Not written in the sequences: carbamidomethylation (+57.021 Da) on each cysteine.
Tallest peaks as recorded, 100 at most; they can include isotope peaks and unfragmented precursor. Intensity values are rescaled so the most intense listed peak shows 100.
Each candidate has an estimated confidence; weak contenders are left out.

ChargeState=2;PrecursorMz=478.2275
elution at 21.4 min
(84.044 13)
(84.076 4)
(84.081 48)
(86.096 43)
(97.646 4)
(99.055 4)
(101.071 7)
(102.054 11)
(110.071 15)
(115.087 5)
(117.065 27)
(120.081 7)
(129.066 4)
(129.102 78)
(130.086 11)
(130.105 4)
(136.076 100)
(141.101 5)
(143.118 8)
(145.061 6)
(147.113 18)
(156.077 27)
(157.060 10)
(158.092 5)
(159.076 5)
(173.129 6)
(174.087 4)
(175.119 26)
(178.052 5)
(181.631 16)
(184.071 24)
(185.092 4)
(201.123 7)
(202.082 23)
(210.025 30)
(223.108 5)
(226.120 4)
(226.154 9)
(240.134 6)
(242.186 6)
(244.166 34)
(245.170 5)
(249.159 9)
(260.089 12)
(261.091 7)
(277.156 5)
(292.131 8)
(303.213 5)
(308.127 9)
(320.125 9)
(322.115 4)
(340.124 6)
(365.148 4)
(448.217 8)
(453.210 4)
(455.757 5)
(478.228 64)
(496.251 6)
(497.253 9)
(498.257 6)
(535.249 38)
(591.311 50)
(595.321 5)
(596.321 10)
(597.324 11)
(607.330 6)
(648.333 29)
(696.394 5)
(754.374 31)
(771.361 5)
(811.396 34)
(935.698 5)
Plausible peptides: no peptide assigned

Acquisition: The sample is from Mus musculus. The sample: material: keratinocytes; genotype: Cre-inducible TurboID-MAP3K1 transgenic. Enzyme used for proteolysis: trypsin. The measurements used Orbitrap Eclipse as the mass spectrometer and HCD for fragmentation.